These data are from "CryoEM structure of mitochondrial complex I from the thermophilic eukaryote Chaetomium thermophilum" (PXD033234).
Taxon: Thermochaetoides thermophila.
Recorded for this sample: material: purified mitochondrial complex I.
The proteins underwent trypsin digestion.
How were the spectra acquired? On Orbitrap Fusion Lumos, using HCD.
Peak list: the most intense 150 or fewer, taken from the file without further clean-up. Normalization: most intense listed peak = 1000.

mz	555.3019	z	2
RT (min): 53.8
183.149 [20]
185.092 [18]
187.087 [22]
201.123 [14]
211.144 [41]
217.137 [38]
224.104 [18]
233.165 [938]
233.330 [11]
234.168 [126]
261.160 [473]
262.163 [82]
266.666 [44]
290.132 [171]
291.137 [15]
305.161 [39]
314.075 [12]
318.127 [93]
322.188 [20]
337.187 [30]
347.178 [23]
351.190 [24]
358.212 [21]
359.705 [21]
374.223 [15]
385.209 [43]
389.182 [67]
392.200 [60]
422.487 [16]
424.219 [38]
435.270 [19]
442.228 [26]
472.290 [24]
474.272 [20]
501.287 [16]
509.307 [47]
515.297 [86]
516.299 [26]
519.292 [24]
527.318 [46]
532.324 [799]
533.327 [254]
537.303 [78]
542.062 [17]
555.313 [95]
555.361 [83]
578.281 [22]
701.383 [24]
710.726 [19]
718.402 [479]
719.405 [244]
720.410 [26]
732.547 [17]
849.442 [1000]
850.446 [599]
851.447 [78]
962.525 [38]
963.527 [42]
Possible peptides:
- FIMWPLFR [almost certain]
PTMs: none
Molecular formula: C57H80N12O9S
Monoisotopic mass: 1108.5892 Da
Precursor mass error: +0.0 ppm
Matched intensity: 87%
Cleavages seen: 6 of 7
Protein: Mitochondrial import inner membrane translocase subunit TIM50 (CTHT_0074700, G0SI68)
Protein positions: 299-306
Organism: Chaetomium thermophilum
Measured neutral mass: 1108.589 Da
Stretches of unproven order: F7-R8
Peak assignments: 849.442 [y6], 233.165 [a2], 532.324 [y4], 850.446 [y6 isotope], 718.402 [y5], 261.160 [b2], 533.327 [y4 isotope], 719.405 [y5 isotope], 290.132 [internal MW-CO], 234.168 [a2 isotope], 318.127 [internal MW], 515.297 [y4-NH3], 262.163 [b2 isotope], 851.447 [y6 2nd isotope], 392.200 [b3], 266.666 [y4^2+], 963.527 [y7 isotope], 211.144 [internal PL], 305.161 [y2-NH3], 962.525 [y7], 516.299 [y4-NH3 isotope], 720.410 [y5 2nd isotope], 351.190 [y5-NH3^2+], 701.383 [y5-NH3], 578.281 [b4], 358.212 [internal PLF], 359.705 [y5^2+], 322.188 [y2], 183.149 [internal PL-CO], 435.270 [y3], 291.137 [internal MW-CO isotope]